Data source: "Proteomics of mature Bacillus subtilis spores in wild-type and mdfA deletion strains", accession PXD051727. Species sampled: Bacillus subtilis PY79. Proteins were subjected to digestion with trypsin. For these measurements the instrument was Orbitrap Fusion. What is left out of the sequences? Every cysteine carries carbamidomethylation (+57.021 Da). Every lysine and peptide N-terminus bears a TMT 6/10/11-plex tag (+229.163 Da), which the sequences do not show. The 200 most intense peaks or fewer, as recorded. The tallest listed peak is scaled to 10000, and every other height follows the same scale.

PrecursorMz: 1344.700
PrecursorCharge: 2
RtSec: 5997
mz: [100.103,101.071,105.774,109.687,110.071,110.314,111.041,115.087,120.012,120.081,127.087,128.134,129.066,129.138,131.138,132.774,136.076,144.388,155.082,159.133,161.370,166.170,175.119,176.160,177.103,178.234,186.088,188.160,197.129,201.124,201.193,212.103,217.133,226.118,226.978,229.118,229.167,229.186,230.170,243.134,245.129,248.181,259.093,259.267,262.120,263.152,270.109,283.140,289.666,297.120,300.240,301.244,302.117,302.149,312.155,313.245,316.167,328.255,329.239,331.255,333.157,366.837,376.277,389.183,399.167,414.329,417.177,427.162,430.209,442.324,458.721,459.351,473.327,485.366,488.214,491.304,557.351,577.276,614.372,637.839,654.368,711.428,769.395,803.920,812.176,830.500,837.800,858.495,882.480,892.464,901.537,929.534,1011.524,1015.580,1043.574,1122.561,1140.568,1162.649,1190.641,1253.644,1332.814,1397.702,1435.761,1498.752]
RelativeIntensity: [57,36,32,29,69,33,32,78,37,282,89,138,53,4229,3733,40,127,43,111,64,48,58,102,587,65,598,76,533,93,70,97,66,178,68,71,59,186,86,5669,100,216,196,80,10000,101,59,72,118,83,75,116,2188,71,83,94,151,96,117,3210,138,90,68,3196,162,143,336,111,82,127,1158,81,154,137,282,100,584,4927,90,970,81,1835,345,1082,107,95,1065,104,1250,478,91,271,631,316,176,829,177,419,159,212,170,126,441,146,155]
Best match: VIDGPFANFTGSIEEIDYDK (99%)
Modified residues: only the fixed ones
Monoisotopic mass: 2687.3736 Da
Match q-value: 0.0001
Source protein: Transcription termination/antitermination protein NusG (nusG, Q06795)
Location: 132-151
Organism: Bacillus subtilis
Measured neutral mass: 2687.385 Da
Interpreted peaks: immonium F at 120.081, internal GP-CO at 127.087, reporter ion at 128.134, reporter ion at 129.138, reporter ion at 131.138, immonium Y at 136.076, internal GP at 155.082, internal AN at 186.088, internal SI at 201.124, internal PF-CO at 217.133, internal ID at 229.118, cleaved tag at 230.170, internal IE at 243.134, internal PF at 245.129, internal EE at 259.093, internal NF at 262.120, internal DGP at 270.109, a1 at 301.244, internal GPF at 302.149, internal PFA at 316.167, b1 at 329.239, internal FAN at 333.157, y1 at 376.277, a2 at 414.329, internal DGPF at 417.177, internal PFAN at 430.209, b2 at 442.324, y2 at 491.304, b3 at 557.351, internal PFANF at 577.276, b4 at 614.372, y3 at 654.368, b5 at 711.428, y4 at 769.395, a6 at 830.500, b6 at 858.495, y5 at 882.480, a7 at 901.537, b7 at 929.534, y6 at 1011.524, a8 at 1015.580, b8 at 1043.574, y7-H2O at 1122.561, y7 at 1140.568, a9 at 1162.649, b9 at 1190.641, y8 at 1253.644, y10 at 1397.702, y11 at 1498.752